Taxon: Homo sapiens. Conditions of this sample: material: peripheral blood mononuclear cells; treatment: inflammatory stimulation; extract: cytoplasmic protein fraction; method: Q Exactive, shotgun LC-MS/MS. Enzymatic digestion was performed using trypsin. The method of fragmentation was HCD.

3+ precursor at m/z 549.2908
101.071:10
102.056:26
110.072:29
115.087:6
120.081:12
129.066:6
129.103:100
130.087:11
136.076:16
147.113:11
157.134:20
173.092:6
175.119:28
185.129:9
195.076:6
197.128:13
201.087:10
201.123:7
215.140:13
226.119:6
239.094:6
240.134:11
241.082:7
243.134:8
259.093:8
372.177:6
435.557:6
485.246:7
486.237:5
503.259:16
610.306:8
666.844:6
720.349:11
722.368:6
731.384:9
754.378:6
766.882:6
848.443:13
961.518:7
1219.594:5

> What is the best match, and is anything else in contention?
* LAEIEEIKC(+57.02)RQEK: almost certain

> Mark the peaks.
101.071 (imm. Q), 102.056 (imm. E), 129.103 (y1-H2O), 130.087 (y1-NH3), 147.113 (y1), 157.134 (a2), 185.129 (b2), 372.177 (int. EIE), 610.306 (y9 2+), 666.844 (y10 2+), 720.349 (y5), 722.368 (y11-H2O 2+), 731.384 (y11 2+), 766.882 (y12 2+), 848.443 (y6), 961.518 (y7), 1219.594 (y9)

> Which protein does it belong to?
Early endosome antigen 1 (EEA1, Q15075), residues 1126 to 1138.

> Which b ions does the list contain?
b2.